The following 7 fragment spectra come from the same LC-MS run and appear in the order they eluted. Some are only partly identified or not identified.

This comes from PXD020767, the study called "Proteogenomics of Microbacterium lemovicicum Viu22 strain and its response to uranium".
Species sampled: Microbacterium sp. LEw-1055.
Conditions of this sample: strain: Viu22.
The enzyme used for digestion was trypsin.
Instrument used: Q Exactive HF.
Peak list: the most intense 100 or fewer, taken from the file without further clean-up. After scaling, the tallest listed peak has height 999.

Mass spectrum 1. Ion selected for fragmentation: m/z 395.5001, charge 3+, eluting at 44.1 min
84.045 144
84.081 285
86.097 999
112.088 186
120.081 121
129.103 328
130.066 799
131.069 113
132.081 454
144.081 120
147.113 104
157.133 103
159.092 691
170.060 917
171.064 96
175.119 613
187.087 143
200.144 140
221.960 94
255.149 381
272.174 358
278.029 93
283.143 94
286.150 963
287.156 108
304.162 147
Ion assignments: no ion series assigned
Hits: none found

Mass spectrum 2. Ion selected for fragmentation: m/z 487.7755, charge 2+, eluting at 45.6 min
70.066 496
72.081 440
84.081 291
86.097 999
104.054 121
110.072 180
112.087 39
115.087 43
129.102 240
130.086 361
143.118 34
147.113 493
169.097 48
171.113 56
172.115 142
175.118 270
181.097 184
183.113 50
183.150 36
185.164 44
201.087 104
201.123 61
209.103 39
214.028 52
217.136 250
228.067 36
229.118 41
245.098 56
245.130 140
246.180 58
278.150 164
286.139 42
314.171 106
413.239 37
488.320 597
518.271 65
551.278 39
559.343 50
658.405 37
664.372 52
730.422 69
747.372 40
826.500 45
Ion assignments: {"147.113": "y1 +K", "246.180": "y2 +V", "559.343": "y5 +AEL", "658.405": "y6 +V", "826.500": "y8 +PA", "245.098": "b2 +M[Oxidation]P", "129.102": "y1-H2O", "130.086": "y1-NH3", "181.097": "b2-CH4SO", "551.278": "b6-CH4SO", "143.118": "AV-CO internal", "169.097": "PA internal", "171.113": "AV internal", "201.087": "AE internal", "314.171": "AEL internal", "413.239": "VAEL internal", "70.066": "imm(P)", "72.081": "imm(V)", "84.081": "imm(K-NH3)", "86.097": "imm(L/I)", "104.054": "imm(M)"}
Hits:
  M[Oxidation]PAVAELVK with an M+1 precursor - 75%

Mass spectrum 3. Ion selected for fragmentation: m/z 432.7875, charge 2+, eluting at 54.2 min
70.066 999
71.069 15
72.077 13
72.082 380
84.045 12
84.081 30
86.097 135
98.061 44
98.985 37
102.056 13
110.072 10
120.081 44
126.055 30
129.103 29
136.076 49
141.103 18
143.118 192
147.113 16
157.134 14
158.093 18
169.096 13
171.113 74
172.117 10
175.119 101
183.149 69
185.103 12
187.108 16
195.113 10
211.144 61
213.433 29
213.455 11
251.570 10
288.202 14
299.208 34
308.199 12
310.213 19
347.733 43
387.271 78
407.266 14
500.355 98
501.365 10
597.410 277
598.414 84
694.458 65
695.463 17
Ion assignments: {"175.119": "y1 +R", "288.202": "y2 +I", "387.271": "y3 +V", "500.355": "y4 +L", "597.410": "y5 +P", "299.208": "y5^2", "694.458": "y6 +P", "347.733": "y6^2", "171.113": "b2 +VA", "158.093": "y1-NH3", "143.118": "a2", "141.103": "AP-CO internal", "169.096": "AP internal", "183.149": "PL-CO internal", "195.113": "PP internal", "211.144": "PL internal", "308.199": "PPL internal", "310.213": "PLV internal", "407.266": "PPLV internal", "70.066": "imm(P)", "72.082": "imm(V)", "86.097": "imm(L/I)", "71.069": "imm(P) isotope", "172.117": "b2 isotope", "598.414": "y5 isotope", "695.463": "y6 isotope"}
Hits:
  VAPPLVIR - 90%

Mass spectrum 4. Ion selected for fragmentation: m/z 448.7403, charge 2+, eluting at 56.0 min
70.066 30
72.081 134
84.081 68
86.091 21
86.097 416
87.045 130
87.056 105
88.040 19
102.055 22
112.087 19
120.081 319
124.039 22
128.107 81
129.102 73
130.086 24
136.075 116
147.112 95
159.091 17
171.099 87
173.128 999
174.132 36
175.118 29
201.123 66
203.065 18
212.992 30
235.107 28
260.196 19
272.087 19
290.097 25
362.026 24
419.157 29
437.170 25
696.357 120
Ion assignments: {"147.112": "y1 +K", "260.196": "y2 +I", "696.357": "y6", "201.123": "b2 +SI", "129.102": "y1-H2O", "130.086": "y1-NH3", "173.128": "a2", "203.065": "DS internal", "235.107": "YA internal", "437.170": "YADS internal", "84.081": "imm(K-NH3)", "86.097": "imm(L/I)", "88.040": "imm(D)", "136.075": "imm(Y)", "174.132": "a2 isotope"}
Hits:
  SIYADSIK - 20%
  SIFSDSIK - 15%
The evidence is split between these peptides.

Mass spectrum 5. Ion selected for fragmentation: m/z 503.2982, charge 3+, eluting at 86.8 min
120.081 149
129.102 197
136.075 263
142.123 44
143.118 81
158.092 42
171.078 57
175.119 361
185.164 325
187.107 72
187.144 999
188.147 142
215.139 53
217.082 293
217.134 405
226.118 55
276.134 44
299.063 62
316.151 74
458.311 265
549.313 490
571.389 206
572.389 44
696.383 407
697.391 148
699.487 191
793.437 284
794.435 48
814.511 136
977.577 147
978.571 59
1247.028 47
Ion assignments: no ion series assigned
Hits: unidentified
Seems to contain ions of: TLTDVYDKIGLLR [z=3] - y1 175.119, b2 215.139, y4 458.311, y5 571.389, y6 699.487, y7 814.511, y8 977.577

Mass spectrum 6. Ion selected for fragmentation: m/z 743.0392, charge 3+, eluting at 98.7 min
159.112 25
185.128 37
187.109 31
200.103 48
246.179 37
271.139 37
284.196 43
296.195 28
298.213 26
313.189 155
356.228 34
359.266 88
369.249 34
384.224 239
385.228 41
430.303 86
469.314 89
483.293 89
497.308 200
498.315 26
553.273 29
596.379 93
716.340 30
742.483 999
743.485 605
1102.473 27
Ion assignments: no ion series assigned
Hits: unidentified

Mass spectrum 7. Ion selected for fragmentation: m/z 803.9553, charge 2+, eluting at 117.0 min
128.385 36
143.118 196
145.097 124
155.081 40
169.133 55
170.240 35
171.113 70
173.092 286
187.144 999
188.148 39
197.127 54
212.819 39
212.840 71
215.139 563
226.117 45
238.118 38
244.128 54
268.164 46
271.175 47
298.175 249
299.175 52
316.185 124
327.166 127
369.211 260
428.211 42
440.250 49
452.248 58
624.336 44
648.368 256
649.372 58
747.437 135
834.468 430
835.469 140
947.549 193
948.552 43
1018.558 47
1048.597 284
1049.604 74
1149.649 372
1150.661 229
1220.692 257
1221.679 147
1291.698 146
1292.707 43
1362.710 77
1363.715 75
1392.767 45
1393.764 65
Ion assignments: no ion series assigned
Hits: no peptide assigned